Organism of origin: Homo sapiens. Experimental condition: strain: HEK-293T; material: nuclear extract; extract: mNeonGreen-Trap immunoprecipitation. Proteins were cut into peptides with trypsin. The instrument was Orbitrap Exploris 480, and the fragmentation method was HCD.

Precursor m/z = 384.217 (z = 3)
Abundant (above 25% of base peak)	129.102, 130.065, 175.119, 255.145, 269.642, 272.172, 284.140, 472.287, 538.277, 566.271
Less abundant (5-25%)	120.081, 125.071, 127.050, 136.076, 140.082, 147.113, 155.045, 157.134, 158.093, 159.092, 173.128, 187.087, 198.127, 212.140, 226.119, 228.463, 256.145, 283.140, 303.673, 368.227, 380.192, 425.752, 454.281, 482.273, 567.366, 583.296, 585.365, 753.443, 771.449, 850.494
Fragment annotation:
m/z 127.050: a_2
m/z 155.045: b_2
m/z 158.093: y_1-NH3
m/z 159.092: imm W
m/z 175.119: y_1
m/z 226.119: N(-17.03)K internal
m/z 255.145: a_3
m/z 256.145: PW-CO internal
m/z 272.172: y_2
m/z 283.140: b_3
m/z 284.140: PW internal
m/z 368.227: y_3-NH3
m/z 380.192: b_4
m/z 425.752: y_7-H2O++
m/z 454.281: y_4-H2O
m/z 472.287: y_4
m/z 538.277: a_5
m/z 566.271: b_5
m/z 567.366: y_5-H2O
m/z 585.365: y_5
m/z 753.443: y_6-H2O
m/z 771.449: y_6
m/z 850.494: y_7-H2O
Putative IDs:
#1 GN(-17.03)KPWISLPR - more likely than not